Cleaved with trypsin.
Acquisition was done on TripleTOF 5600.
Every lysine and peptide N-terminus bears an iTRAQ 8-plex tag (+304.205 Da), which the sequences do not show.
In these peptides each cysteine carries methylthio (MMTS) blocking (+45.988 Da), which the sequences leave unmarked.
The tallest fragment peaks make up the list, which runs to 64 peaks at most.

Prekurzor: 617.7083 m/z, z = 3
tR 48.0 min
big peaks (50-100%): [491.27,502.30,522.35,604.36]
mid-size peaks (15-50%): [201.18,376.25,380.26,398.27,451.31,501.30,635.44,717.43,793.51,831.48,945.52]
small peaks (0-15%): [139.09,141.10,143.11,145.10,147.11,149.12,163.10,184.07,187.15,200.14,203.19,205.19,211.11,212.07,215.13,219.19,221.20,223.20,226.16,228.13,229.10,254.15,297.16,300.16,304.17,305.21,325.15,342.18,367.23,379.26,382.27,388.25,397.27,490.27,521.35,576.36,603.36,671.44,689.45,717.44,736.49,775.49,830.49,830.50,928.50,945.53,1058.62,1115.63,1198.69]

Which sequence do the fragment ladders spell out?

The precursor at m/z 617.7083 with charge 3+ has a neutral mass of 1850.103 Da.

y series, C-terminal end first, starting from the mass of water plus a proton (19.018):
y1 451.31: +432.29 = K(+304.21)
y2 522.35: +71.04 = A
y3 635.44: +113.09 = L/I
y4 736.49: +101.05 = T
y5 793.51: +57.02 = G
MH+ minus the last y ion: 1057.60 = a gap of unknown composition

The b series goes from the N-terminus, and its starting value is a proton (1.007):
b1 376.25: +375.24 = A with the terminal +304.21
b2 491.27: +115.02 = D
b3 604.36: +113.09 = L/I
b4 717.44: +113.08 = L/I
b5 831.48: +114.04 = N
b6 945.53: +114.05 = N
b7 1058.62: +113.09 = L/I
b8 1115.63: +57.01 = G

This spectrum was matched to ADLINNLGTIAK, which has a computed mass of 1850.109 Da. Telling L from I takes more than these masses.

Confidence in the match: 99%
Assignments: 502.30 y7-NH3 2+, 522.35 y2, 491.27 b2, 604.36 b3, 451.31 y1, 793.51 y5, 831.48 b5, 376.25 b1, 635.44 y3, 775.49 y5-H2O, 945.53 b6, 1058.62 b7, 928.50 b6-NH3, 736.49 y4, 305.21 whole tag, 1198.69 b9-H2O, 228.13 internal-IN, 576.36 a3, 689.45 a4, 200.14 internal-IN-CO, 342.18 internal-INN, 388.25 y5-H2O 2+, 717.44 b4, 1115.63 b8